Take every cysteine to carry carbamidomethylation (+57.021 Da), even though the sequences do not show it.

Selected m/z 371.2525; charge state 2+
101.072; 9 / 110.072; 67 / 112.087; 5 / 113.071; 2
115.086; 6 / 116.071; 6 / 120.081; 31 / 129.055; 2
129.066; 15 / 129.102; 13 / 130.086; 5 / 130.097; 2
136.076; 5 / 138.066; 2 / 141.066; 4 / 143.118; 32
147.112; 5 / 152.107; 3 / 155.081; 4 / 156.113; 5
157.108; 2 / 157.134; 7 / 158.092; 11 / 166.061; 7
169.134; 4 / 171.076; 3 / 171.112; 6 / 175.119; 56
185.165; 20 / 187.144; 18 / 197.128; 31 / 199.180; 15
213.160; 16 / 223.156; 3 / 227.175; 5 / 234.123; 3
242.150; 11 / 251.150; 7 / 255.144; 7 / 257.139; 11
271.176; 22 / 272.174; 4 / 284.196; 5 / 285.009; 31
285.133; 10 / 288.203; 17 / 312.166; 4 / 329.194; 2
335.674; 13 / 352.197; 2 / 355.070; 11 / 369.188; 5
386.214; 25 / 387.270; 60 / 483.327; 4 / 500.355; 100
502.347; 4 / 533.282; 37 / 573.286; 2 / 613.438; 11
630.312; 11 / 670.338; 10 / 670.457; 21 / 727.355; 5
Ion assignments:
175.12,y1 +R
288.20,y2 +L
387.27,y3 +V
500.36,y4 +I
613.44,y5 +I
670.46,y6 +G
129.07,b2 +AG
242.15,b3 +I
157.11,y1-H2O
158.09,y1-NH3
271.18,y2-NH3
483.33,y4-NH3
101.07,a2
284.20,int GII
112.09,imm. R-NH3
Suggested sequence: AGIIVLR
Match probability: 0.50
Competing matches: AGLLVLR 0.50
The I/L forms fit the peaks equally well.
Measured neutral mass: 740.490 Da

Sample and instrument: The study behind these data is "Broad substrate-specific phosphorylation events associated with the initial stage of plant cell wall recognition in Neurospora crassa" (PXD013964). Sample: Neurospora crassa. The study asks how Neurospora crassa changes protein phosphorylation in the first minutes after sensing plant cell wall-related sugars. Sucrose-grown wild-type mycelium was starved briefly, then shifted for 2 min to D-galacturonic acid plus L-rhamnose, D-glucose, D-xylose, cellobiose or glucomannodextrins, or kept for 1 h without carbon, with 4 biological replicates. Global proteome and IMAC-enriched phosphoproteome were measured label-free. The sample: strain: FGSC 2489; genotype: wild type; medium: Vogel's salts, pre-grown on 2% sucrose; treatment: glucomannodextrins; dose: 2 mM; time: 2 minute. Proteins were proteolysed with trypsin. The mass spectrometer was Q Exactive.